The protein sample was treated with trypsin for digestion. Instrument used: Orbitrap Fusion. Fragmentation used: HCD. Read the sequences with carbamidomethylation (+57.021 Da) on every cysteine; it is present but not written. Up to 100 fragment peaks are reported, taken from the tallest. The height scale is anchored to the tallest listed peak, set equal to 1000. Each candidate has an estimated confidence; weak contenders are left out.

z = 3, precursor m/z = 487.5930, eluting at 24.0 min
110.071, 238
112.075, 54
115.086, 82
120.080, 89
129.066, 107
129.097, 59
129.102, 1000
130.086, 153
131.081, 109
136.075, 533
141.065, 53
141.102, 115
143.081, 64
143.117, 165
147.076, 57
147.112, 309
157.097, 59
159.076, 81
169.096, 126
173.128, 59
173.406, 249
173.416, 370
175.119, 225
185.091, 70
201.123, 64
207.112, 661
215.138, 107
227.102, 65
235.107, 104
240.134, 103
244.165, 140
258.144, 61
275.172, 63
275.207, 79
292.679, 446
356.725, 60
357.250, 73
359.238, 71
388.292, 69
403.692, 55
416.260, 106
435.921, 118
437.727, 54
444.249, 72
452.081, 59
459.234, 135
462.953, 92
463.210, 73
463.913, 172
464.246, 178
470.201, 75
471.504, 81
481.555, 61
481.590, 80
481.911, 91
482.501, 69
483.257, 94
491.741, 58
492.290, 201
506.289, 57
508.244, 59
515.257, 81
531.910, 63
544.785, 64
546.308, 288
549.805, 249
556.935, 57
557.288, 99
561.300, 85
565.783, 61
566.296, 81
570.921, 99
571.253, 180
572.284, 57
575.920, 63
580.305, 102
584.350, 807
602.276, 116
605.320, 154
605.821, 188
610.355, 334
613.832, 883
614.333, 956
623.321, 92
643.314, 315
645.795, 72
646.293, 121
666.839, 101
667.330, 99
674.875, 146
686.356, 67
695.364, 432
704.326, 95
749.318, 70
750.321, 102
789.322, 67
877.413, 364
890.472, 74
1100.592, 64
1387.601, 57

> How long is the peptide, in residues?
It contains 12 residues.

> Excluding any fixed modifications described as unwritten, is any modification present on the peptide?
No, nothing to report.

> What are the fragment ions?
175.119 y1; 416.260 y3; 584.350 y5; 292.679 y5(2+); 356.725 y6(2+); 492.290 y8(2+); 549.805 y9(2+); 613.832 y10(2+); 695.364 y11(2+); 463.913 y11(3+); 235.107 b2; 749.318 b6; 877.413 b7; 605.320 y10-17(2+); 686.356 y11-18(2+); 207.112 a2; 481.590 p-18(3+); 481.911 p-17(3+); 515.257 internal-DRDK; 136.075 imm. Y; 464.246 y11(3+) iso1; 605.821 y10-17(2+) iso1; 614.333 y10(2+) iso1

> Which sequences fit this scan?
AYQDRDKPAQIR - almost certain